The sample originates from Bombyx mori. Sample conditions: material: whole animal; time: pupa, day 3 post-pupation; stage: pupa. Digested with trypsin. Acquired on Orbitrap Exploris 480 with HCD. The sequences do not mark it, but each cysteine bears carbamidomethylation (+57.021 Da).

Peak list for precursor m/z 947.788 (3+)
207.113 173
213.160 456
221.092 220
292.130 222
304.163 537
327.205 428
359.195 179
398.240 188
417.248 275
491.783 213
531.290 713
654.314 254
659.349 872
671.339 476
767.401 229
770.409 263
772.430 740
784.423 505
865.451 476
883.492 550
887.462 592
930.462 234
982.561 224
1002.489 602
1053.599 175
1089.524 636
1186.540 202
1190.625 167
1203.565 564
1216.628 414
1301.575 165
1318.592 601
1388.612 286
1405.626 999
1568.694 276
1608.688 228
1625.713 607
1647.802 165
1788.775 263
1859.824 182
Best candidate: IVNASEGLVVAYGYSDNSDDIQNLER - very high, 99%
PTMs: none
Calculated monoisotopic mass: 2840.3464 Da
Share of listed intensity explained: 83%
Cleavages seen: 21 of 25
Peak labels: {"y12": 1405.626, "y5": 659.349, "y6": 772.430, "y4": 531.290, "y9": 1089.524, "y14": 1625.713, "y8": 1002.489, "y11": 1318.592, "y7": 887.462, "y10": 1203.565, "b9": 883.492, "y2": 304.163, "b8": 784.423, "b7": 671.339, "b2": 213.160, "b3": 327.205, "y13": 1568.694, "y3": 417.248, "y15": 1788.775, "b7-NH3": 654.314, "b8-NH3": 767.401, "y14-NH3": 1608.688, "b10": 982.561, "internal AYG": 292.130, "internal YG": 221.092, "y10-NH3": 1186.540, "b4": 398.240, "y16": 1859.824, "b11": 1053.599, "y11-NH3": 1301.575}